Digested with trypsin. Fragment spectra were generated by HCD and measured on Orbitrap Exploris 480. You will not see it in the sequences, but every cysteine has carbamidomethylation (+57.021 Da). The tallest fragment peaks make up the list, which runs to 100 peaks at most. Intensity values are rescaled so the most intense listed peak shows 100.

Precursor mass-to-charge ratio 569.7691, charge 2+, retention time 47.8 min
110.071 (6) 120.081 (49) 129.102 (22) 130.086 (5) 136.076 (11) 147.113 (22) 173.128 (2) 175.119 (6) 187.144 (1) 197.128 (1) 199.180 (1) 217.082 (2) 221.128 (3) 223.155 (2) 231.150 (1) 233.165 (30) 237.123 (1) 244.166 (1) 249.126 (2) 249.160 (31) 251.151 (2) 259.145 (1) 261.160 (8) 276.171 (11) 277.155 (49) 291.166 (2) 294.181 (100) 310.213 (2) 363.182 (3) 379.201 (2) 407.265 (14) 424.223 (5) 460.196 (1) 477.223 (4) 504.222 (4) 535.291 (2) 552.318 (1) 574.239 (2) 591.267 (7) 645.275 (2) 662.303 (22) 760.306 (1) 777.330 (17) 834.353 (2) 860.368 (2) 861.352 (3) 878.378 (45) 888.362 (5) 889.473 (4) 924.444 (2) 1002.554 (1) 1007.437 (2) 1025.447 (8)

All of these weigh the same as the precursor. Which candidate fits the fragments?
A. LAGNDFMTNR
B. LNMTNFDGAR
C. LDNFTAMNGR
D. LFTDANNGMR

D = LFTDANNGMR. Matched b and y fragment ions: 2 for A, 2 for B, 5 for C and 8 for D.

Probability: 99%
Ion assignments: 120.081 [imm(F)], 175.119 [y1], 217.082 [internal TD], 233.165 [a2], 261.160 [b2], 363.182 [y3], 460.196 [y4-17], 477.223 [y4], 504.222 [y9-18(2+)], 574.239 [y5-17], 591.267 [y5], 760.306 [y7-17], 777.330 [y7], 860.368 [y8-18], 861.352 [y8-17], 878.378 [y8], 1007.437 [y9-18], 1025.447 [y9]